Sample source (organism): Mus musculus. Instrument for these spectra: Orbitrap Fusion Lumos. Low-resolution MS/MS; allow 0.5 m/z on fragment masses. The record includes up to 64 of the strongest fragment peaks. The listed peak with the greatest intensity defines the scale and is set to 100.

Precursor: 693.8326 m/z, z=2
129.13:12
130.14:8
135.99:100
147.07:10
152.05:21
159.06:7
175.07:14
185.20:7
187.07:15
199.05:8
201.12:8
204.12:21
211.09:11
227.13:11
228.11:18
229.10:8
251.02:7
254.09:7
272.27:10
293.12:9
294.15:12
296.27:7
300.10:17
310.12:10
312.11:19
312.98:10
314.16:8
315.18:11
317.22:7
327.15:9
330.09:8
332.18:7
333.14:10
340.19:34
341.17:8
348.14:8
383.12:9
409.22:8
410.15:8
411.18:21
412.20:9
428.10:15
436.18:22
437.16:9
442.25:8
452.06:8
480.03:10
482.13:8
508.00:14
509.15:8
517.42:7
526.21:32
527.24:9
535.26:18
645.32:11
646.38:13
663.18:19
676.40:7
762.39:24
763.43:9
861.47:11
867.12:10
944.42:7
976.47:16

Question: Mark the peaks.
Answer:
m/z 147.07: y1
m/z 204.12: y2
m/z 333.14: y3
m/z 436.18: y4
m/z 535.26: y5
m/z 663.18: y6
m/z 332.18: y6++
m/z 762.39: y7
m/z 861.47: y8
m/z 976.47: y9
m/z 227.13: b2
m/z 340.19: b3
m/z 411.18: b4
m/z 526.21: b5
m/z 129.13: y1-H2O
m/z 187.07: y2-NH3
m/z 315.18: y3-H2O
m/z 645.32: y6-H2O
m/z 199.05: a2
m/z 312.11: a3
m/z 383.12: a4
m/z 437.16: y4 iso1
m/z 527.24: b5 iso1
m/z 763.43: y7 iso1

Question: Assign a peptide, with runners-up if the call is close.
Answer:
* [Ammonia-loss]-QDLADVVQVCEGK, 99%